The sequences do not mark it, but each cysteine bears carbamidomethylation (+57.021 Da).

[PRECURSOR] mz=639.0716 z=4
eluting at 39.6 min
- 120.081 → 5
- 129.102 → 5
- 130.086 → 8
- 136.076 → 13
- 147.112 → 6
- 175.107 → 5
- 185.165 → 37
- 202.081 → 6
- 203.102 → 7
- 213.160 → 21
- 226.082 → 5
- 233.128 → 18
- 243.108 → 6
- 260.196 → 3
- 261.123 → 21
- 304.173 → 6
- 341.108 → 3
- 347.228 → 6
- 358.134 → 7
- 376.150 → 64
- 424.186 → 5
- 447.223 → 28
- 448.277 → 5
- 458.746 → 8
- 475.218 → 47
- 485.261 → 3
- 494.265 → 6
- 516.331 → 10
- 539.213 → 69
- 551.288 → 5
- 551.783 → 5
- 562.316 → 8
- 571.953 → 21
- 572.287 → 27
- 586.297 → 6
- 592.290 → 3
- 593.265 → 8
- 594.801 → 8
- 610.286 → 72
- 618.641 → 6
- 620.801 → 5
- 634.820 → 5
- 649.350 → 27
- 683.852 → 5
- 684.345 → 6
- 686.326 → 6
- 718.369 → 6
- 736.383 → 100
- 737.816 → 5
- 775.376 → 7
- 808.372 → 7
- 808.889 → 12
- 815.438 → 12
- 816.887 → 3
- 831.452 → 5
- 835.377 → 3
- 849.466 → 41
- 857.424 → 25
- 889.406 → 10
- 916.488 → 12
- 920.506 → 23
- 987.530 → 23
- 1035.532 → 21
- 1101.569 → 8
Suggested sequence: VLFRPSDTANSSNQDALSSNTSLK selected as M+1, 0.90
Elemental formula: C106H174N32O41
Calculated mass: 2551.2514 Da
Bond coverage: 17 of 23
Taxon: Homo sapiens
Order taken from the database: V1-L2, F3-R4, P5-D7, S12-Q14
Peak labels:
120.081 → immonium F
129.102 → y1-18
130.086 → y1-17
147.112 → y1
185.165 → a2
202.081 → internal-NS
213.160 → b2
243.108 → internal-NQ
260.196 → y2
347.228 → y3
358.134 → internal-NQD
448.277 → y4
458.746 → b8(2+)
485.261 → b9-18(2+)
494.265 → b9(2+)
516.331 → b4
551.288 → b10(2+)
562.316 → y5
586.297 → b11-17(2+)
594.801 → b11(2+)
649.350 → y6
686.326 → b13-18(2+)
718.369 → y7-18
736.383 → y7
808.372 → b15-17(2+)
815.438 → b7
816.887 → b15(2+)
831.452 → y8-18
849.466 → y8
916.488 → b8
920.506 → y9
987.530 → b9
1035.532 → y10
1101.569 → b10

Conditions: The specimen is from Homo sapiens. The peptides result from digestion with trypsin. Fragmentation: HCD.